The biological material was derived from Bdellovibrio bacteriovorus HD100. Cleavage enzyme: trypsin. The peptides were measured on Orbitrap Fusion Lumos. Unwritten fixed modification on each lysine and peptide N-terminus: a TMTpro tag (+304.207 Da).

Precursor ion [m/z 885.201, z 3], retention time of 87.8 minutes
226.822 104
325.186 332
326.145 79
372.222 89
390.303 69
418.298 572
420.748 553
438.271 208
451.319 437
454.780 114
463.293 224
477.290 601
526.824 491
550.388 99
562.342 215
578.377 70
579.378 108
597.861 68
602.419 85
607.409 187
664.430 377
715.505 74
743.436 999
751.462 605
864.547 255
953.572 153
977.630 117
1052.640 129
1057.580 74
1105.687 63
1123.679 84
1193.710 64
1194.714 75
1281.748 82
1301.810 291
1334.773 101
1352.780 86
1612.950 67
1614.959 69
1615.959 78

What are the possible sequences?
IPGGNPIVAASAPVQLISGGVK
Assignment confidence: 99%

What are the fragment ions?
internal NPI 325.19 | internal PGGN 326.15 | a_1 390.30 | b_1 418.30 | internal PVQL 438.27 | y_1 451.32 | y_2 550.39 | y_3 607.41 | y_4 664.43 | b_5 743.44 | y_5 751.46 | y_6 864.55 | b_7 953.57 | y_7 977.63 | b_8 1052.64 | y_8 1105.69 | b_9 1123.68 | b_10 1194.71 | b_11 1281.75 | y_10 1301.81 | b_12-H2O 1334.77 | b_12 1352.78